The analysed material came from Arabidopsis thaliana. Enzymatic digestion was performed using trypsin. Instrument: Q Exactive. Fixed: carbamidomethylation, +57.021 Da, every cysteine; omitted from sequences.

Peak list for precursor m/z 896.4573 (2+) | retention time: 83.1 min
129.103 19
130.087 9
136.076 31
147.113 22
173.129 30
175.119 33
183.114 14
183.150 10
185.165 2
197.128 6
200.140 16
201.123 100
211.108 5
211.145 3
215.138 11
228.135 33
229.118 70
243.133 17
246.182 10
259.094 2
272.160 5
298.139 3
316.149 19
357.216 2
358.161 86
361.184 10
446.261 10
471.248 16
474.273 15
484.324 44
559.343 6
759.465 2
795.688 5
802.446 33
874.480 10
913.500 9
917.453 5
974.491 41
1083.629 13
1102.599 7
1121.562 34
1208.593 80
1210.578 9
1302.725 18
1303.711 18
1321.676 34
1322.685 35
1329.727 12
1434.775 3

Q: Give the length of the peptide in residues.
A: The peptide is 16 residues long.

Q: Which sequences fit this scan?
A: DLEILSFGDQTVIGER
ID confidence: near certain, 99%
Runners-up: -

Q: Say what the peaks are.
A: 175.119 y1; 201.123 a2; 211.108 b2-H2O; 215.138 int. LE-CO; 229.118 b2; 243.133 int. LE; 358.161 b3; 361.184 y3; 471.248 b4; 474.273 y4; 802.446 y7; 974.491 y9; 1121.562 y10; 1208.593 y11; 1321.676 y12; 1322.685 y12 13C; 1434.775 y13

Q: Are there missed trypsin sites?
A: None.

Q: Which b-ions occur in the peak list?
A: b2, b3 and b4.

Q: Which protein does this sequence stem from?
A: ABC transporter C family member 3 (ABCC3, Q9LK64), residues 746 to 761 (not unique: other genes encoding it, 4).

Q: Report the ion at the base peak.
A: Identity of m/z 201.123: a2 - the first 2 residues (DL), charge 1+, minus CO.